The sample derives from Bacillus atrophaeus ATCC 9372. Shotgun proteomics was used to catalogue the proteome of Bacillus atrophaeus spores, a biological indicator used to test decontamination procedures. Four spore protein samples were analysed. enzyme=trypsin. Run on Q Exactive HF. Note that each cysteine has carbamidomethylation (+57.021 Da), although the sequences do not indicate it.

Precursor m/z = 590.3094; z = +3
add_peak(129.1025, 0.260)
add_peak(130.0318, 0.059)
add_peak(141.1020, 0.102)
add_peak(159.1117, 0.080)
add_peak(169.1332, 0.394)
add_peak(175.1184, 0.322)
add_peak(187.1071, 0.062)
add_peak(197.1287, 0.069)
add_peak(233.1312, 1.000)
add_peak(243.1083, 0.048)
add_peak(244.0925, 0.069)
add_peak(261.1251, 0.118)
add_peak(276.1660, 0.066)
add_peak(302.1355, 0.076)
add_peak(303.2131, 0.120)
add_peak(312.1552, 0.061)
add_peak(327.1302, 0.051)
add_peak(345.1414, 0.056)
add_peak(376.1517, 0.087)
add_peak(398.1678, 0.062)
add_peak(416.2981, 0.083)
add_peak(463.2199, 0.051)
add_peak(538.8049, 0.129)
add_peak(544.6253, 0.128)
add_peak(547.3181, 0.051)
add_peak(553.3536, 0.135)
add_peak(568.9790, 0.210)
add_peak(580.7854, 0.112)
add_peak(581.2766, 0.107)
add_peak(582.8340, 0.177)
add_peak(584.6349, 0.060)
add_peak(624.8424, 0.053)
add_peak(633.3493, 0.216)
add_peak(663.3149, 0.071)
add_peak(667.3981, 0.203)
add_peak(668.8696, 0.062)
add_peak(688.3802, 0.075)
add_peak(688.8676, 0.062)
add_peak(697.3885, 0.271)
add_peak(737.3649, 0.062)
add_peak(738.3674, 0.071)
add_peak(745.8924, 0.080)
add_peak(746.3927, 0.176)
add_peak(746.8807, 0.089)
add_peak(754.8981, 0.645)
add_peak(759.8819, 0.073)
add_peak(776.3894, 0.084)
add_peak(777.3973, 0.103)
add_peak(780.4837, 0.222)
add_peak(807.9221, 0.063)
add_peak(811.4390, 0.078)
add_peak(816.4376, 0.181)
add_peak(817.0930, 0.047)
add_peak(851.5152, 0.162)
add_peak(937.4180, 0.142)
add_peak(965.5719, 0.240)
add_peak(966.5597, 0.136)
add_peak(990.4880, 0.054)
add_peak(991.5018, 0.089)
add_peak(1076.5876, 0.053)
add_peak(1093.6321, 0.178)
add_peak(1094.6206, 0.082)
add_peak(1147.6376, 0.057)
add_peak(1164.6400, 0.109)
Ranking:
* M(ox)IDGATAQNALNHIKR (99%)
Precursor mass error: +0.8 ppm
Matched intensity: 66%
Protein: Dihydrolipoamide acetyltransferase component of pyruvate dehydrogenase complex (BATR1942_05070, A0ABM5LW19)
Location: 417-432
Precursor neutral mass: 1767.906 Da
Fragment annotation:
add_peak(129.1025, 0.260) ?
add_peak(130.0318, 0.059) ?
add_peak(141.1020, 0.102) ?
add_peak(159.1117, 0.080) ?
add_peak(169.1332, 0.394) ?
add_peak(175.1184, 0.322) y1+
add_peak(187.1071, 0.062) ?
add_peak(197.1287, 0.069) b2-CH4SO+
add_peak(233.1312, 1.000) a2+
add_peak(243.1083, 0.048) internal-QN
add_peak(244.0925, 0.069) internal-DGA
add_peak(261.1251, 0.118) b2+
add_peak(276.1660, 0.066) ?
add_peak(302.1355, 0.076) ?
add_peak(303.2131, 0.120) y2+
add_peak(312.1552, 0.061) b3-CH4SO+
add_peak(327.1302, 0.051) ?
add_peak(345.1414, 0.056) internal-DGAT
add_peak(376.1517, 0.087) b3+
add_peak(398.1678, 0.062) ?
add_peak(416.2981, 0.083) y3+
add_peak(463.2199, 0.051) ?
add_peak(538.8049, 0.129) y9-NH3++
add_peak(544.6253, 0.128) ?
add_peak(547.3181, 0.051) y9++
add_peak(553.3536, 0.135) y4+
add_peak(568.9790, 0.210) precursor-CH4SO+++
add_peak(580.7854, 0.112) ?
add_peak(581.2766, 0.107) ?
add_peak(582.8340, 0.177) y10++
add_peak(584.6349, 0.060) precursor-NH3+++
add_peak(624.8424, 0.053) y11-NH3++
add_peak(633.3493, 0.216) y11++
add_peak(663.3149, 0.071) ?
add_peak(667.3981, 0.203) y5+
add_peak(668.8696, 0.062) y12++
add_peak(688.3802, 0.075) y13-H2O++
add_peak(688.8676, 0.062) y13-NH3++
add_peak(697.3885, 0.271) y13++
add_peak(737.3649, 0.062) ?
add_peak(738.3674, 0.071) ?
add_peak(745.8924, 0.080) y14-H2O++
add_peak(746.3927, 0.176) y14-NH3++
add_peak(746.8807, 0.089) ?
add_peak(754.8981, 0.645) y14++
add_peak(759.8819, 0.073) ?
add_peak(776.3894, 0.084) ?
add_peak(777.3973, 0.103) ?
add_peak(780.4837, 0.222) y6+
add_peak(807.9221, 0.063) ?
add_peak(811.4390, 0.078) y15++
add_peak(816.4376, 0.181) ?
add_peak(817.0930, 0.047) ?
add_peak(851.5152, 0.162) y7+
add_peak(937.4180, 0.142) ?
add_peak(965.5719, 0.240) y8+
add_peak(966.5597, 0.136) ?
add_peak(990.4880, 0.054) ?
add_peak(991.5018, 0.089) ?
add_peak(1076.5876, 0.053) y9-NH3+
add_peak(1093.6321, 0.178) y9+
add_peak(1094.6206, 0.082) ?
add_peak(1147.6376, 0.057) y10-NH3+
add_peak(1164.6400, 0.109) y10+